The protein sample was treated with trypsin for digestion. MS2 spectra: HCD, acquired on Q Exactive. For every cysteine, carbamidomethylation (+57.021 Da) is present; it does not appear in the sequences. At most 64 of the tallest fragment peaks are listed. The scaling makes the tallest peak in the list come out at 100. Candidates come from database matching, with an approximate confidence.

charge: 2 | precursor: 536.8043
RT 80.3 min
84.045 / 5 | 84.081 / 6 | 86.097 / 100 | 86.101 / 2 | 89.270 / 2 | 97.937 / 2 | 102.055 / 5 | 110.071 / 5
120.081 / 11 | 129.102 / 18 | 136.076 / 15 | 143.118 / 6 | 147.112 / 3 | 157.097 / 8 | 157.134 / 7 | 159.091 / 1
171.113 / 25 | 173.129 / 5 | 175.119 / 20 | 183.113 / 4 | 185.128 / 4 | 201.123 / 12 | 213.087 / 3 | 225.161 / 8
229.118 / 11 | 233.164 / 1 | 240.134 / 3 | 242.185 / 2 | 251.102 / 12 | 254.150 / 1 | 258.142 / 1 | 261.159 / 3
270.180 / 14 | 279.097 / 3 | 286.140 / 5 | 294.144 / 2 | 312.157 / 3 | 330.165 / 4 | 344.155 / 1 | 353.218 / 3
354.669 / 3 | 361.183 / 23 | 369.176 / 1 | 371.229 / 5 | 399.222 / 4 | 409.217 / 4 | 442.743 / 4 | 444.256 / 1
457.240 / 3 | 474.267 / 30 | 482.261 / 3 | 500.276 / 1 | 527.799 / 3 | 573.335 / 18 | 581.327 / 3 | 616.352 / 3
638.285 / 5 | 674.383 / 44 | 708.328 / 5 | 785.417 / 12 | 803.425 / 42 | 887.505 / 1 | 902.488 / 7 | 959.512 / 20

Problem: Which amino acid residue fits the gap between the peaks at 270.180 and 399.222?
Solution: The observed gap, 129.042, agrees with the residue mass of glutamate (E), 129.043.

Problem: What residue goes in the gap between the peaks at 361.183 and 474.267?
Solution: The match is leucine or isoleucine (L/I): gap 113.084, residue mass 113.084.

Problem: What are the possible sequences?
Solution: LGVETVLGER 99%

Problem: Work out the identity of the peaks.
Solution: 84.045 [immonium E-H2O] | 86.097 [immonium L/I] | 102.055 [immonium E] | 129.102 [int. GV-CO] | 143.118 [a2] | 157.097 [int. GV] | 171.113 [b2] | 173.129 [int. TV-CO] | 175.119 [y1] | 183.113 [int. TV-H2O] | 201.123 [int. TV] | 229.118 [int. VE] | 242.185 [a3] | 270.180 [b3] | 286.140 [int. GVE] | 312.157 [int. VET-H2O] | 330.165 [int. VET] | 344.155 [y3-NH3] | 361.183 [y3] | 371.229 [a4] | 399.222 [b4] | 442.743 [y8-H2O^2] | 457.240 [y4-NH3] | 474.267 [y4] | 482.261 [b5-H2O] | 500.276 [b5] | 527.799 [precursor-H2O^2] | 573.335 [y5] | 581.327 [b6-H2O] | 674.383 [y6] | 785.417 [y7-H2O] | 803.425 [y7] | 902.488 [y8] | 959.512 [y9]

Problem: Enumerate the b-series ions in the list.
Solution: b2, b3, b4 and b5.

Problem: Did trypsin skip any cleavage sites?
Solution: None were missed.

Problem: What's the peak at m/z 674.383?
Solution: At m/z 674.383: y6, corresponding to the last 6 residues (TVLGER), charge 1+.